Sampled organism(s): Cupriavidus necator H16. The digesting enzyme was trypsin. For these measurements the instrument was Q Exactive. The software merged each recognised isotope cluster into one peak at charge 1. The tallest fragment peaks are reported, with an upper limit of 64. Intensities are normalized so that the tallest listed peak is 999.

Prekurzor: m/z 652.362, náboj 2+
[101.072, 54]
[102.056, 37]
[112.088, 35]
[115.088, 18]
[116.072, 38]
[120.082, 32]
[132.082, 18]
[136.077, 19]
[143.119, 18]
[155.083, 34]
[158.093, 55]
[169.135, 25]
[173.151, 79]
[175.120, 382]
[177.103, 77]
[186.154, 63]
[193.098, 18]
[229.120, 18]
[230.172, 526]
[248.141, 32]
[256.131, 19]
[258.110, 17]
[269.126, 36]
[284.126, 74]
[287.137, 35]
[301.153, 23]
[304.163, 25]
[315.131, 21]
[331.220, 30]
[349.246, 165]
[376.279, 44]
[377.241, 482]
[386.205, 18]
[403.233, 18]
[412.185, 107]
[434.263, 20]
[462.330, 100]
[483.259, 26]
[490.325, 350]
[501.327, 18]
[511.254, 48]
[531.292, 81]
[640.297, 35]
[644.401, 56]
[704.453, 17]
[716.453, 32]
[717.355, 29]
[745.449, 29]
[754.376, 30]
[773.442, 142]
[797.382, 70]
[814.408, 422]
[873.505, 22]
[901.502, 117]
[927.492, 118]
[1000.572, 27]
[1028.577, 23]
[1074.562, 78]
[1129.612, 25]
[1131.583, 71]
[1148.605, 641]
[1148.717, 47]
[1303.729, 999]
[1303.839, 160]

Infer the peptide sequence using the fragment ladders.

Precursor: m/z 652.362; charge: 2+; neutral mass: 1302.709 Da.

Starting from water plus a proton (19.018), the y series reads from the C-terminus:
y1 175.120: +156.102 = R
y2 304.163: +129.043 = E
y3 403.233: +99.070 = V
y4 531.292: +128.059 = Q
y ion 717.355: +186.063 = a gap that may be W, or A + D, or E + G (this step gives no order)
y ion 814.408: +97.053 = P
y ion 927.492: +113.084 = L/I
Interval from the last y ion to the full peptide (MH+): 376.22 = F with the terminal +229.16

b ladder, read from the N-terminal end, beginning with a proton (1.007):
b1 377.241: +376.234 = F with the terminal +229.16
b2 490.325: +113.084 = L/I
b4 644.401: +154.076 = a gap that may be G + P (this step gives no order)
b5 773.442: +129.041 = E
b6 901.502: +128.060 = Q
b7 1000.572: +99.070 = V
b8 1129.612: +129.040 = E
What remains between the final b ion and the whole peptide (MH+, less water)? 156.09 = R

From b 644.401, y 717.355 and the neutral mass: 57.03 = G

The match is the peptide [+229.1629]-FIPGEQVER. Its calculated mass is 1302.713 Da. These steps cannot tell L from I.

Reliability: 99%
Ion assignments: 101.072 [Q immonium] | 102.056 [E immonium] | 112.088 [R-NH3 immonium] | 120.082 [F immonium] | 155.083 [PG internal] | 158.093 [y1-NH3] | 175.120 [y1] | 229.120 [VE internal] | 230.172 [cleaved tag] | 258.110 [EQ internal] | 284.126 [PGE internal] | 287.137 [y2-NH3] | 304.163 [y2] | 315.131 [GEQ internal] | 349.246 [a1] | 377.241 [b1] | 386.205 [y3-NH3] | 403.233 [y3] | 412.185 [PGEQ internal] | 462.330 [a2] | 490.325 [b2] | 511.254 [PGEQV internal] | 531.292 [y4] | 640.297 [PGEQVE internal] | 644.401 [b4] | 717.355 [y6] | 745.449 [a5] | 773.442 [b5] | 797.382 [y7-NH3] | 814.408 [y7] | 873.505 [a6] | 901.502 [b6] | 927.492 [y8] | 1000.572 [b7] | 1129.612 [b8] | 1303.729 [p]